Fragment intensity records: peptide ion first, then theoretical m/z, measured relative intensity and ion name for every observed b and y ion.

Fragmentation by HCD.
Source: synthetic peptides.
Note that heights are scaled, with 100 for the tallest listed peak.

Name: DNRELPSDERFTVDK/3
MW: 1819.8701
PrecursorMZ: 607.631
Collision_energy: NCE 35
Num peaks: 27
147.11 81 y1
230.08 4 b2
258.11 4 b4^2
262.14 57 y2
314.66 3 b5^2
361.21 6 y3
383.22 6 y6^2
386.18 9 b3
447.74 100 y7^2
462.26 3 y4
515.22 33 b4
597.29 16 y10^2
606.78 13 b10^2
609.32 7 y5
628.30 44 b5
653.84 4 y11^2
680.32 5 b11^2
730.84 38 b12^2
765.43 3 y6
780.38 66 b13^2
812.39 34 b7
837.89 83 b14^2
894.47 5 y7
927.42 84 b8
1009.49 3 y8
1096.53 5 y9
1193.58 4 y10

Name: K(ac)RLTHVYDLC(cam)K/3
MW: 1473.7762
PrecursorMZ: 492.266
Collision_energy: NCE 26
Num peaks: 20
147.11 14 y1
307.14 18 y2
339.71 100 b5^2
349.66 2 y5^2
389.24 42 b6^2
399.20 7 y6^2
420.23 22 y3
467.73 8 y7^2
470.77 11 b7^2
528.29 70 b8^2
535.25 19 y4
541.35 19 b4
574.79 1 y9^2
584.83 18 b9^2
664.84 6 b10^2
678.40 55 b5
698.32 89 y5
777.47 4 b6
797.39 34 y6
1055.56 2 b8

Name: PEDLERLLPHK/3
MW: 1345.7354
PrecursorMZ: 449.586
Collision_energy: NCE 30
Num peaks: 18
147.11 33 y1
191.12 4 y3^2
227.10 18 b2
284.17 8 y2
342.13 11 b3
370.68 12 b6^2
381.22 34 y3
427.22 20 b7^2
455.21 3 b4
483.77 28 b8^2
494.31 12 y4
503.31 15 y8^2
532.29 20 b9^2
560.83 57 y9^2
600.82 10 b10^2
625.35 100 y10^2
853.44 7 b7
966.53 32 b8

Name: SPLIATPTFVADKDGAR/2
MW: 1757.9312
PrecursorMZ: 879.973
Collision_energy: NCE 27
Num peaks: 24
175.12 4 y1
185.09 5 b2
298.18 34 b3
303.18 12 y3
411.26 17 b4
482.30 23 b5
546.30 8 y5
583.34 21 b6
588.80 10 y11^2
639.33 10 y12^2
661.33 1 y6
674.85 12 y13^2
731.39 15 y14^2
732.36 6 y7
787.93 7 y15^2
836.46 5 y16^2
978.50 2 y9
1027.58 1 b10
1079.55 4 y10
1176.60 100 y11
1277.65 36 y12
1348.69 43 y13
1456.77 5 b14
1461.77 6 y14

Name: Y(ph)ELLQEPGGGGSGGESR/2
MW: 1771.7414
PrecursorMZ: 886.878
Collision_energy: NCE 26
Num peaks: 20
262.15 3 y2
373.08 16 b2
459.21 2 y11^2
486.16 25 b3
505.24 2 y5
587.76 2 y13^2
592.27 2 y6
599.25 11 b4
644.30 5 y14^2
649.29 2 y7
700.84 6 y15^2
706.31 3 y8
727.31 9 b5
763.33 3 y9
820.35 5 y10
856.35 23 b6
917.41 100 y11
1046.45 32 y12
1174.51 20 y13
1287.59 7 y14

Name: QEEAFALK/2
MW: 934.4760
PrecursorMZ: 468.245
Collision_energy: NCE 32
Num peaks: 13
147.11 100 y1
239.65 4 y4^2
258.11 7 b2
260.20 73 y2
331.23 81 y3
387.15 2 b3
458.19 2 b4
478.30 66 y4
549.34 63 y5
605.26 1 b5
676.29 1 b6
678.38 64 y6
807.42 12 y7